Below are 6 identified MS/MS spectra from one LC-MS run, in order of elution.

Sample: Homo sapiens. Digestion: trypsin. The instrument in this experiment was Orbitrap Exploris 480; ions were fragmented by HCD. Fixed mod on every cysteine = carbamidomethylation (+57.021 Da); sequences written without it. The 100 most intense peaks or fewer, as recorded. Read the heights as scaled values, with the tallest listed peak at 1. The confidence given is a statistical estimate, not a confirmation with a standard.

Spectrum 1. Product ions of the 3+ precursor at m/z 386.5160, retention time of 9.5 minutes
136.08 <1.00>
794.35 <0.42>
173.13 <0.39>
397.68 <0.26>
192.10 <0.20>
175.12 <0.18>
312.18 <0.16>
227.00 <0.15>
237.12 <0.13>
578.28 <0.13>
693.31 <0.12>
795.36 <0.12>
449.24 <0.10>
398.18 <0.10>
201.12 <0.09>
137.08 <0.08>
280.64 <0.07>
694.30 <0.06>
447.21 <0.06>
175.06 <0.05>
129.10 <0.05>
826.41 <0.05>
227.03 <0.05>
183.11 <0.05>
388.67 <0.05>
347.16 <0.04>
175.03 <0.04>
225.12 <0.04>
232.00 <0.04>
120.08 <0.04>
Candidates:
- YTVTDEHHR | 99%
Explained peaks:
* 136.08 = imm. Y
* 137.08 = imm. Y iso1
* 173.13 = internal TV-CO
* 175.12 = y1
* 183.11 = internal TV-H2O
* 201.12 = internal TV
* 225.12 = y3(2+)
* 237.12 = a2
* 280.64 = y4-H2O(2+)
* 312.18 = y2
* 347.16 = y5(2+)
* 388.67 = y6-H2O(2+)
* 397.68 = y6(2+)
* 398.18 = y6(2+) iso1
* 447.21 = y7(2+)
* 449.24 = y3
* 578.28 = y4
* 693.31 = y5
* 794.35 = y6
* 795.36 = y6 iso1

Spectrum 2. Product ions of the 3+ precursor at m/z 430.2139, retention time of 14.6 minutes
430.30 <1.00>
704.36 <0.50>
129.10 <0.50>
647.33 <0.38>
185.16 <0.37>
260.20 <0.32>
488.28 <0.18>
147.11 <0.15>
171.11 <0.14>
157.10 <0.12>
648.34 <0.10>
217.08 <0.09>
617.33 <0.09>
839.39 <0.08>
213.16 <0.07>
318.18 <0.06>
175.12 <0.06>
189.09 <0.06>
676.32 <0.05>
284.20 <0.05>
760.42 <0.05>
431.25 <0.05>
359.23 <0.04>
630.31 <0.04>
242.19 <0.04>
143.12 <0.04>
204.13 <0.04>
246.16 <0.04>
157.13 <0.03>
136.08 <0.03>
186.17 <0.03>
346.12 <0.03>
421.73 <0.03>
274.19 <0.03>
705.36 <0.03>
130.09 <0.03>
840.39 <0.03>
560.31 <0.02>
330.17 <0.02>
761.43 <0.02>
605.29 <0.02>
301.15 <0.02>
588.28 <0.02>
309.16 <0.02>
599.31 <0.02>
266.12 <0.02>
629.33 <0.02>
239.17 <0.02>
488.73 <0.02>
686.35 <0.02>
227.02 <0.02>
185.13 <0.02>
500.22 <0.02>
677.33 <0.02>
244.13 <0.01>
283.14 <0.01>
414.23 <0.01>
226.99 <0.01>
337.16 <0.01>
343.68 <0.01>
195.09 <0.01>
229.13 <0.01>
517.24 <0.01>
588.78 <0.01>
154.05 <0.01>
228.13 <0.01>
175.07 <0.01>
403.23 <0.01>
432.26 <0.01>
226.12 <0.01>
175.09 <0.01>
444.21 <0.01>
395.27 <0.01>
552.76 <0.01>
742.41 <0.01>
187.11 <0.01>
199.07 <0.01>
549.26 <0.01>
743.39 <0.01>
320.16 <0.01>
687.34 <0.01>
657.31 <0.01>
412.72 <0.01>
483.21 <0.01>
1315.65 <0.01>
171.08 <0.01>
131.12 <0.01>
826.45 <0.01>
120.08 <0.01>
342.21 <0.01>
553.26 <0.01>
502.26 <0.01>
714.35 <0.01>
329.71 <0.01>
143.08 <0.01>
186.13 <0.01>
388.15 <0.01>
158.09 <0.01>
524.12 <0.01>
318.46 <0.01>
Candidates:
- LAAGHYASDEVR | 90%
Explained peaks:
* 136.08 = imm. Y
* 157.13 = a2
* 158.09 = y1-NH3
* 175.12 = y1
* 185.13 = b2
* 274.19 = y2
* 403.23 = y3
* 488.73 = y8(2+)
* 517.24 = y9(2+)
* 552.76 = y10(2+)
* 553.26 = y10(2+) iso1
* 588.28 = y11(2+)
* 588.78 = y11(2+) iso1
* 605.29 = y5
* 676.32 = y6
* 677.33 = y6 iso1
* 839.39 = y7
* 840.39 = y7 iso1

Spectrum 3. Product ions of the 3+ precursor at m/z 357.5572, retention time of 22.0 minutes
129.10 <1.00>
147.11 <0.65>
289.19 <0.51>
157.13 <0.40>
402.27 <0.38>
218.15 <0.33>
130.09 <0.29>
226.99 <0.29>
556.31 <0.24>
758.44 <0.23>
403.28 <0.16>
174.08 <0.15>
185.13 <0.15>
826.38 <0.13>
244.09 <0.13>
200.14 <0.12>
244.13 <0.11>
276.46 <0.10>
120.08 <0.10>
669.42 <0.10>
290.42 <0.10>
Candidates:
- ALKDQLLAAK | 99%
Explained peaks:
* 129.10 = y1-H2O
* 130.09 = y1-NH3
* 147.11 = y1
* 157.13 = a2
* 185.13 = b2
* 200.14 = y2-H2O
* 218.15 = y2
* 244.09 = internal DQ
* 244.13 = internal KD
* 289.19 = y3
* 402.27 = y4
* 403.28 = y4 iso1
* 556.31 = b5
* 758.44 = y7

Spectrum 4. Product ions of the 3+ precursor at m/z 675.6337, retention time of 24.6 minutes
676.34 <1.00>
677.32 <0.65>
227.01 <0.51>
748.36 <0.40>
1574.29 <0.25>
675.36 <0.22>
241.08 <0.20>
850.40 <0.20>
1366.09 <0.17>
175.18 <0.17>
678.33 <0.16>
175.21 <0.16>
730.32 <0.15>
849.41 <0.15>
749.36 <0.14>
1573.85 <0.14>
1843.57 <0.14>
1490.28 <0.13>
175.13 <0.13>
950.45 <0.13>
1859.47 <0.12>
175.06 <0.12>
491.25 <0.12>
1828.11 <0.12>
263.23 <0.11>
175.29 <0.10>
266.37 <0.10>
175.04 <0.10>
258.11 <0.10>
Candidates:
- EETGEALSEETTAGEQSTR | 90%
Explained peaks:
* 241.08 = b2-H2O
* 491.25 = y4
* 677.32 = y6
* 730.32 = b7
* 748.36 = y7
* 749.36 = y7 iso1
* 849.41 = y8
* 950.45 = y9

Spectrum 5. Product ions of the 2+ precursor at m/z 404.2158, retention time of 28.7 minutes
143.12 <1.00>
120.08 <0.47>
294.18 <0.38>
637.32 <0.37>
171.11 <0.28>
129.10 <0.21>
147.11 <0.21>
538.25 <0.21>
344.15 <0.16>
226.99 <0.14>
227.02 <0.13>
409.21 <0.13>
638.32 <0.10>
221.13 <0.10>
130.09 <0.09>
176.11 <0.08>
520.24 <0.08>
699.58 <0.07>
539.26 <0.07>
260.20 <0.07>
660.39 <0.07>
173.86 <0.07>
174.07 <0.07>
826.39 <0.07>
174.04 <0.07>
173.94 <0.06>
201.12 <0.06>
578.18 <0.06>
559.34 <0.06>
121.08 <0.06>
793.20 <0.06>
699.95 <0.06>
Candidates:
- GLVEDFK | 99%
Explained peaks:
* 120.08 = imm. F
* 121.08 = imm. F iso1
* 129.10 = y1-H2O
* 130.09 = y1-NH3
* 143.12 = a2
* 147.11 = y1
* 171.11 = b2
* 294.18 = y2
* 344.15 = internal VED
* 409.21 = y3
* 520.24 = y4-H2O
* 538.25 = y4
* 539.26 = y4 iso1
* 637.32 = y5
* 638.32 = y5 iso1

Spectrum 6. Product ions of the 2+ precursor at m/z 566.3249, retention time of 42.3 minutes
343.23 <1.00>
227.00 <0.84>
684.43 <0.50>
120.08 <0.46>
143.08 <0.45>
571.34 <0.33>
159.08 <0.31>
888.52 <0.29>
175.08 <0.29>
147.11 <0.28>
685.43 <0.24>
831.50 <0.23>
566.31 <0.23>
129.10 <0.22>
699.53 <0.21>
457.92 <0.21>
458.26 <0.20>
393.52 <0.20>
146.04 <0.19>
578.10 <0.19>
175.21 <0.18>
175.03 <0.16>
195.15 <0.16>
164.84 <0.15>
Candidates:
- AATGFLLDPVK | 99%
Explained peaks:
* 120.08 = imm. F
* 129.10 = y1-H2O
* 143.08 = b2
* 147.11 = y1
* 159.08 = internal TG
* 343.23 = y3
* 458.26 = y4
* 571.34 = y5
* 684.43 = y6
* 685.43 = y6 iso1
* 831.50 = y7
* 888.52 = y8